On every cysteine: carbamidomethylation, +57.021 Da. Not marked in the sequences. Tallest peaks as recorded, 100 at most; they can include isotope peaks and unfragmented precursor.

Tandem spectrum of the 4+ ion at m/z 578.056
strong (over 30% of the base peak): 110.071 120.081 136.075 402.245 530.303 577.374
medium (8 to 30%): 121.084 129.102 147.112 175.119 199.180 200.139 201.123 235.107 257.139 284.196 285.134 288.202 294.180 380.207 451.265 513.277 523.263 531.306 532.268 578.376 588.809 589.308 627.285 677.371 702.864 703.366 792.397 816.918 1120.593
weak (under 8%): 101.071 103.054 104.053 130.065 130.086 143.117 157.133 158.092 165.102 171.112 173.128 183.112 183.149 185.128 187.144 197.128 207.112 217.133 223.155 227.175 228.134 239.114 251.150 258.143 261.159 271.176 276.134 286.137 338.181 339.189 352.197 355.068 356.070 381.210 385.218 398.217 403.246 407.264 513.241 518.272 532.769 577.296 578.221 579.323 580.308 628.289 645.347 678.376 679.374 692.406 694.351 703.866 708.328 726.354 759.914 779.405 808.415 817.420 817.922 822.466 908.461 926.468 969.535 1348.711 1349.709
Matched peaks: 101.071 (Q immonium), 110.071 (H immonium), 120.081 (F immonium), 121.084 (F immonium isotope), 158.092 (y1-NH3), 173.128 (int VT-CO), 175.119 (y1), 183.112 (int VT-H2O), 199.180 (int IL-CO), 200.139 (int NI-CO), 201.123 (int VT), 223.155 (int HI-CO), 227.175 (int IL), 228.134 (int NI), 239.114 (int TH), 251.150 (int HI), 257.139 (a2), 258.143 (a2 isotope), 261.159 (int FI), 271.176 (y2-NH3), 276.134 (int FQ), 285.134 (b2), 286.137 (b2 isotope), 288.202 (y2), 338.181 (int VTH), 339.189 (y5 2+), 352.197 (int THI), 380.207 (b3-H2O), 381.210 (b3-H2O isotope), 385.218 (y3-NH3), 398.217 (b3), 402.245 (y3), 403.246 (y3 isotope), 451.265 (int VTHI), 513.241 (b4), 513.277 (y4-NH3), 523.263 (b9-H2O 2+), 530.303 (y4), 531.306 (y4 isotope), 532.268 (b9 2+), 532.769 (b9 2+ isotope), 588.809 (b10 2+), 589.308 (b10 2+ isotope), 627.285 (b5), 628.289 (b5 isotope), 645.347 (b11 2+), 677.371 (y5), 678.376 (y5 isotope), 694.351 (b12-NH3 2+), 702.864 (b12 2+), 703.366 (b12 2+ isotope), 703.866 (b12 2+ 2nd isotope), 726.354 (b6), 792.397 (y6), 816.918 (b14 2+), 817.420 (b14 2+ isotope), 817.922 (b14 2+ 2nd isotope), 908.461 (b8-H2O), 926.468 (b8)
First choice: HFIN[Deamidated]NVVTHILDLDFQNIR (confidence 45%); else HFLN[Deamidated]NVVTHILDLDFQNIR (confidence 45%); else HFINN[Deamidated]VVTHILDLDFQNIR (confidence 5%)
Precursor neutral mass: 2308.195 Da

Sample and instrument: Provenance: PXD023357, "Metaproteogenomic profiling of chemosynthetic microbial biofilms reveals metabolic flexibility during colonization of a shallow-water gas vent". Sample conditions: organism: microbial mat metagenome (Epsilon- and Gammaproteobacteria); material: filamentous microbial biofilm; setting: shallow-water marine gas vent, about 3 m depth; extract: total protein, Laemmli buffer and urea, in-gel trypsin digest; method: label-free nanoLC-MS/MS, C18, Q Exactive HF, data-dependent acquisition. Peptides were generated by digestion with trypsin.